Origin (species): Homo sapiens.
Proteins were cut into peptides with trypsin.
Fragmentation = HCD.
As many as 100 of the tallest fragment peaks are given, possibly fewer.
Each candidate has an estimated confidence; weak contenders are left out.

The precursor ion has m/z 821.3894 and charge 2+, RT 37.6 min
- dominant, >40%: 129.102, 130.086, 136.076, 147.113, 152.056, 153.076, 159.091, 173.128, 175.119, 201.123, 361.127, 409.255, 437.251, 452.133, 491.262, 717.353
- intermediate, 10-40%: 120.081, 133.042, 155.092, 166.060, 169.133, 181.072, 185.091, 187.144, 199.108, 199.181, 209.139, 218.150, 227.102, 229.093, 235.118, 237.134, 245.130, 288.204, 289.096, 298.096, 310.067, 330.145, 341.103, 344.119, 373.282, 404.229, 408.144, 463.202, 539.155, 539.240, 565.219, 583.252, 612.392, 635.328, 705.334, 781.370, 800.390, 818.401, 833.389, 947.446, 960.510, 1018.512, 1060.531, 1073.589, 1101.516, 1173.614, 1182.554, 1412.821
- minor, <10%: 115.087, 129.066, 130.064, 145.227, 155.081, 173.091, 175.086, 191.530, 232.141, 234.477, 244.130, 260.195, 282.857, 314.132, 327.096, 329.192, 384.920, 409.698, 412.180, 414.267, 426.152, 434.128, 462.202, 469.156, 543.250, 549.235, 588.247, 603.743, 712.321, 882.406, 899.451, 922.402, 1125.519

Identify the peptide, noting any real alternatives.
(carb)-HC(cam)QLLETPESWAK
Match confidence: 99%

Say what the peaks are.
129.102 is y1-H2O, 130.086 is y1-NH3, 133.042 is imm(C(cam)), 147.113 is y1, 153.076 is a1, 159.091 is imm(W), 181.072 is b1, 201.123 is y2-NH3, 218.150 is y2, 314.132 is int(PES), 341.103 is b2, 404.229 is y3, 452.133 is b3-NH3, 469.156 is b3, 491.262 is y4, 565.219 is b4-NH3, 717.353 is y6, 800.390 is y7-H2O, 818.401 is y7, 947.446 is y8, 1060.531 is y9, 1173.614 is y10

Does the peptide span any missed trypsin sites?
The peptide contains none.

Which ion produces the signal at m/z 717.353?
That peak, m/z 717.353, is y6: the last 6 residues (PESWAK), charge 1+.

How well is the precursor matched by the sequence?
A theoretical m/z of 821.3881 puts the error at +1.6 ppm.